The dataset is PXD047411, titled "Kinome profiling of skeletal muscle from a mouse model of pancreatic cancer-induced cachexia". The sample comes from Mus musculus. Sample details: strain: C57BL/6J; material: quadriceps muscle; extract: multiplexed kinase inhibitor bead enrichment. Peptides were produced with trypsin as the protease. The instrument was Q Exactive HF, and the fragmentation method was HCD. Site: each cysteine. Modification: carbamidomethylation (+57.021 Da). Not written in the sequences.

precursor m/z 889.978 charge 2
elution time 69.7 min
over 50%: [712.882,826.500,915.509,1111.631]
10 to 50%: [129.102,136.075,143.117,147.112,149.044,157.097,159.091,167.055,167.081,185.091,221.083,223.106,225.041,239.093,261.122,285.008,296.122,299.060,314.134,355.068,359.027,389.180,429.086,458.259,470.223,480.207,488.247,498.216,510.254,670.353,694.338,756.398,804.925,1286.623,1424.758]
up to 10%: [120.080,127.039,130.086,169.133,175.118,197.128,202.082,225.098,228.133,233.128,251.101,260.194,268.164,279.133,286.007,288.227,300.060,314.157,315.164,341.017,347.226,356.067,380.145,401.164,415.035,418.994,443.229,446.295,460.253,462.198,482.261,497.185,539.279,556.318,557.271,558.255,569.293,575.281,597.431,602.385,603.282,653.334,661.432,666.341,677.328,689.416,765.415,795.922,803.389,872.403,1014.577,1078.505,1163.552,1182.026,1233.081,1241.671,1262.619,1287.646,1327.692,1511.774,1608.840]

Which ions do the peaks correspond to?
ion	m/z
y1+ +K	147.112
y2+ +I	260.194
y3+ +S	347.226
y4+ +V	446.295
y6+ +GV	602.385
y7+ +S	689.416
y9+ +PE	915.509
y9++	458.259
y10+ +V	1014.577
y11+ +P	1111.631
y11++	556.318
y13+ +SE	1327.692
y14+ +P	1424.758
y14++	712.882
y15+ +S	1511.774
y15++	756.398
y16+ +P	1608.840
y16++	804.925
b3+ +AVP	268.164
b6+ +SPS	539.279
y1-H2O+	129.102
y1-NH3+	130.086
y16-H2O++	795.922
a2+	143.117
int(PSE-H2O)	296.122
int(PSE)	314.134
int(SPSE)	401.164
int(PESGV)	470.223
int(PSPSE)	498.216
int(PSEPV)	510.254
int(PESGVV)	569.293

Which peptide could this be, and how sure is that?
AVPSPSEPVPESGVVSIK, very strong, 99%

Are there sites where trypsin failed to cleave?
Zero missed sites.

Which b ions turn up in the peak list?
b3 and b6.

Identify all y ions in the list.
y1, y2, y3, y4, y6, y7, y9, y10, y11, y13, y14, y15 and y16.